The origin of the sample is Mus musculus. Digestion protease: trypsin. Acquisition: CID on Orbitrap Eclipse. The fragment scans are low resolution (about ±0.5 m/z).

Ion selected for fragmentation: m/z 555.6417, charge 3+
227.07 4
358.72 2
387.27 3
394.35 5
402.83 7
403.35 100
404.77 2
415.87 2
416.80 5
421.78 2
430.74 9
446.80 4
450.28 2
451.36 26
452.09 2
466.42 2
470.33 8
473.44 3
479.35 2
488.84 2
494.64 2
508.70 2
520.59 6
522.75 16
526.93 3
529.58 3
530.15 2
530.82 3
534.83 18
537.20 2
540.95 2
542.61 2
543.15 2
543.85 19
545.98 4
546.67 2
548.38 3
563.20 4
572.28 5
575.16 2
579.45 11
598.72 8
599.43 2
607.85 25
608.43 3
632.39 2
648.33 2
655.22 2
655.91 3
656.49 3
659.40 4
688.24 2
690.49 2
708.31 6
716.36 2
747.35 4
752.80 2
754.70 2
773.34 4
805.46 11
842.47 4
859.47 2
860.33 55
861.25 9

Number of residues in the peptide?
12 residues long.

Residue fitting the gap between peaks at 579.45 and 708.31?
The interval measures 128.86 and matches glutamate (E), residue mass 129.04.

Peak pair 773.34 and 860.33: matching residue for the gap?
The difference is 86.99, which corresponds to serine (S), residue mass 87.03.

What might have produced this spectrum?
(+304.21)-PAGEGGSPEGAK(+304.21) (prob. 99%)

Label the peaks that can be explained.
y5^2+ at 403.35; b7 at 860.33; y1 at 451.36; b11^2+ at 607.85; b9^2+ at 543.85; b9-H2O^2+ at 534.83; y3 at 579.45; y5 at 805.46; b7^2+ at 430.74; b7 M+1 at 861.25; b8-H2O^2+ at 470.33; y4 at 708.31; b10^2+ at 572.28; b6 at 773.34; y6^2+ at 446.80; b4 at 659.40; b7-H2O at 842.47; b2 at 473.44; b6^2+ at 387.27; b8^2+ at 479.35

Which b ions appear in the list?
b2, b4, b6, b7, b8, b9, b10 and b11.

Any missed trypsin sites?
Count: 0.